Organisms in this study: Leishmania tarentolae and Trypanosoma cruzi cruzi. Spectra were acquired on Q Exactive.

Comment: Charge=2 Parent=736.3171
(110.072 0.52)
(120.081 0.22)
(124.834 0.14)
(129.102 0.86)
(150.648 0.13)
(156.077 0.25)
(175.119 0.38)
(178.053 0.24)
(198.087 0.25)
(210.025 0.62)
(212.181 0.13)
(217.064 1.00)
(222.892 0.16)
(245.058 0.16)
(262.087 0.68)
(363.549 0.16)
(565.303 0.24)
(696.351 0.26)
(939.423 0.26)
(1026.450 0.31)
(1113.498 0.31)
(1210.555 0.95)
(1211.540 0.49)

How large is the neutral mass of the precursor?
1470.620 Da, obtained as 2 × (m/z − 1.00728).

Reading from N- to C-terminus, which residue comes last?
R, that is, arginine.

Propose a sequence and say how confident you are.
M[Oxidation]NPSSNEMGSVFR
Confidence: very strong, 99%
Competing matches: nothing close

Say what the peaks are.
- 1210.56: y11
- 262.09: b2
- 1211.54: y11 M+1
- 175.12: y1
- 1026.45: y9
- 1113.50: y10
- 939.42: y8
- 696.35: y6
- 198.09: b2-64
- 565.30: y5
- 120.08: imm(F)
- 245.06: b2-17

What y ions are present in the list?
y1, y5, y6, y8, y9, y10 and y11.

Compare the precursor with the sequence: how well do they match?
That is an error of -2.4 ppm, since the calculated m/z is 736.3189.

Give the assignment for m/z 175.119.
m/z 175.119 is due to y1, that is, the last residue (R), charge 1+.

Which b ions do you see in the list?
b2.